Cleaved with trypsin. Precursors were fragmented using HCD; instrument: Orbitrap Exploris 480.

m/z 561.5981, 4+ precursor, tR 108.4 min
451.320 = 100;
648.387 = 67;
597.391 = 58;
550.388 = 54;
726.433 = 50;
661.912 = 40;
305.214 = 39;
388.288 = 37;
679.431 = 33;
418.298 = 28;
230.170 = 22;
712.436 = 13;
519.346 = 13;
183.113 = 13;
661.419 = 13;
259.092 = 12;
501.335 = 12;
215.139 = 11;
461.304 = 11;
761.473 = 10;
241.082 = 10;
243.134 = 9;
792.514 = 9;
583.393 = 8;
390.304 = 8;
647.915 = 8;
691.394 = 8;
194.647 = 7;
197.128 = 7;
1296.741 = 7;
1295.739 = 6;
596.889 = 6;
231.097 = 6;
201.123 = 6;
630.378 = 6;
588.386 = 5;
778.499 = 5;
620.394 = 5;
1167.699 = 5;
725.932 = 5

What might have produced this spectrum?
(+304.21)-ITELK(+304.21)EEIEVK(+304.21), confident

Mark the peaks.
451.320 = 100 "y1+";
648.387 = 67 "b3+";
597.391 = 58 "b5++";
550.388 = 54 "y2+";
726.433 = 50 "b7++";
661.912 = 40 "b6++";
305.214 = 39 "intact tag";
388.288 = 37 "none";
679.431 = 33 "y3+";
418.298 = 28 "b1+";
230.170 = 22 "none";
712.436 = 13 "none";
519.346 = 13 "b2+";
183.113 = 13 "none";
661.419 = 13 "y3-H2O+";
259.092 = 12 "internal EE";
501.335 = 12 "b2-H2O+";
215.139 = 11 "internal EL-CO";
461.304 = 11 "none";
761.473 = 10 "b4+";
241.082 = 10 "internal EE-H2O";
243.134 = 9 "internal EL";
792.514 = 9 "y4+";
583.393 = 8 "none";
390.304 = 8 "a1+";
647.915 = 8 "none";
691.394 = 8 "internal K(+304.21)EE";
194.647 = 7 "none";
197.128 = 7 "none";
1296.741 = 7 "none";
1295.739 = 6 "none";
596.889 = 6 "none";
231.097 = 6 "internal TE";
201.123 = 6 "none";
630.378 = 6 "b3-H2O+";
588.386 = 5 "b5-H2O++";
778.499 = 5 "none";
620.394 = 5 "a3+";
1167.699 = 5 "none";
725.932 = 5 "none"

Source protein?
Prefoldin subunit 4 (PFDN4, Q9NQP4), residues 33 to 43.